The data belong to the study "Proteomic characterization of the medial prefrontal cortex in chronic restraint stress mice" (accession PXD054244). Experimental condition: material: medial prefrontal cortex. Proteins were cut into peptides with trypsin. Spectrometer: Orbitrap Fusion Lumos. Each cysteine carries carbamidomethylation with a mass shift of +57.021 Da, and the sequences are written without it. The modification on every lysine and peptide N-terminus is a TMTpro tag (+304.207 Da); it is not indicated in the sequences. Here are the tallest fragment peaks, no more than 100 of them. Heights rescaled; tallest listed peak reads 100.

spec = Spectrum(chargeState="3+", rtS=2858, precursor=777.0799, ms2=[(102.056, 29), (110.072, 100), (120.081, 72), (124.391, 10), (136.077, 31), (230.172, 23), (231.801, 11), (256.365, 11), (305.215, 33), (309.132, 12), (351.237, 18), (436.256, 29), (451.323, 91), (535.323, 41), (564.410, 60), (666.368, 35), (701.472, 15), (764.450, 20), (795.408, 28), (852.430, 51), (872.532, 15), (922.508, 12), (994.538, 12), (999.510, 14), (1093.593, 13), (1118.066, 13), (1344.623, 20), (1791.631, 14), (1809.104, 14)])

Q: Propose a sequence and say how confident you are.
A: MVMEGFSEEIGNHLK 99%

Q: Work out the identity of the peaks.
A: 102.056 -> immonium E; 110.072 -> immonium H; 120.081 -> immonium F; 305.215 -> tag ion; 309.132 -> int. GNH; 351.237 -> y3^2+; 436.256 -> b1; 451.323 -> y1; 535.323 -> b2; 564.410 -> y2; 666.368 -> b3; 701.472 -> y3; 795.408 -> b4; 852.430 -> b5; 872.532 -> y5; 999.510 -> b6; 1344.623 -> b9